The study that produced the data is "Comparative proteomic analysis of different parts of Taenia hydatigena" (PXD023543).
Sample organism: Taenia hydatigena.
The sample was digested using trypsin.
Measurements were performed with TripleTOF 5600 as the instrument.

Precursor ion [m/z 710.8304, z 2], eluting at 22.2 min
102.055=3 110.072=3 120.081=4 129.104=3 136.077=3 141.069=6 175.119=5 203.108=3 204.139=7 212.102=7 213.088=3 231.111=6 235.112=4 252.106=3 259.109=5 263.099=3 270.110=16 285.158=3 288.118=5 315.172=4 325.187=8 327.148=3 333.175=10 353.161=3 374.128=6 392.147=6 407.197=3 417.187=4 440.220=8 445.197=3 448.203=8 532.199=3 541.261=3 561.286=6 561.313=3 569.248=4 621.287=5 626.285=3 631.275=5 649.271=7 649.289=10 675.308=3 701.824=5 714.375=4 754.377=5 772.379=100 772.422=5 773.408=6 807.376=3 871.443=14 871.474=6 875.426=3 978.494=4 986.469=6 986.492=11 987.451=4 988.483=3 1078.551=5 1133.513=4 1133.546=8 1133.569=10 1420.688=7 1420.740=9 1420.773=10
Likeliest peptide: GTEFDVPNLDEGK
How sure: high
Chemical formula: C61H93N15O24
Precursor error: -3.9 ppm
Matched intensity: 51%
Bonds covered: 7 of 12
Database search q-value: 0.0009
Peak annotations: y7 772.379; b3-H2O 270.110; y8 871.443; y3 333.175; b6 649.289; int PNL 325.187; y10 1133.546; y4 448.203; int PN 212.102; y5 561.286; y9 986.469; y7-H2O 754.377; b3 288.118; parent-H2O 2+ 701.824; a6 621.287; b6-H2O 631.275; imm(F) 120.081; b5-H2O 532.199; imm(E) 102.055